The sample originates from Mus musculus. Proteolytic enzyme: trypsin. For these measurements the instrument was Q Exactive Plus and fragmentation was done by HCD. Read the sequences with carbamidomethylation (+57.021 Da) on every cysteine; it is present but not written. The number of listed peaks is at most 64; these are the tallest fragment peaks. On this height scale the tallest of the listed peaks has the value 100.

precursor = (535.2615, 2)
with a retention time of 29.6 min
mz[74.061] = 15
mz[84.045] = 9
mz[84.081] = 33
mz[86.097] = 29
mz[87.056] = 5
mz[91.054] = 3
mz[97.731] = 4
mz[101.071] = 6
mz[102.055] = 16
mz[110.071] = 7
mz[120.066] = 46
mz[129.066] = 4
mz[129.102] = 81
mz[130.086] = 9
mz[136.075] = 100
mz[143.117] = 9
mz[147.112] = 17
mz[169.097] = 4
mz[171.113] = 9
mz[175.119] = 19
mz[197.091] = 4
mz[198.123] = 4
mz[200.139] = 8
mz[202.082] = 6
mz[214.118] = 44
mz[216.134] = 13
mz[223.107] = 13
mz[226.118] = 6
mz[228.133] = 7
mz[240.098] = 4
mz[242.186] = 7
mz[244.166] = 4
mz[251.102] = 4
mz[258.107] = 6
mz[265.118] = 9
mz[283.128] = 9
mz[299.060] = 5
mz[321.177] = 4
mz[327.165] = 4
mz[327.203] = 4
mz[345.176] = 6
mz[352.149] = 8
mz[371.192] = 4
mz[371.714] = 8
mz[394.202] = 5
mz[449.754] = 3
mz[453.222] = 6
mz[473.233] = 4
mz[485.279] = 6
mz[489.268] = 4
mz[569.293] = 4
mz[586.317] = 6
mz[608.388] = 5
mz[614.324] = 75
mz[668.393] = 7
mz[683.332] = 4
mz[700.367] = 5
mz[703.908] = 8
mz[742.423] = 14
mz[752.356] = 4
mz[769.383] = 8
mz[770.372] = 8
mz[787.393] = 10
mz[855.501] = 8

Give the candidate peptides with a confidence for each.
SKEQLNSYT, 99%

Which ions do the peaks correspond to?
y1 120.066; y2 283.128; b2 216.134; b3 345.176; b4 473.233; b5 586.317; b6 700.367; b7 787.393; b7++ 394.202; y1-H2O 102.055; y2-H2O 265.118; y3-H2O 352.149; b2-H2O 198.123; b3-H2O 327.165; b5-NH3 569.293; b6-NH3 683.332; b7-H2O 769.383; b7-NH3 770.372; int EQL 371.192; immonium T 74.061; immonium E-H2O 84.045; immonium K-NH3 84.081; immonium L/I 86.097; immonium N 87.056; immonium Q 101.071; immonium Y 136.075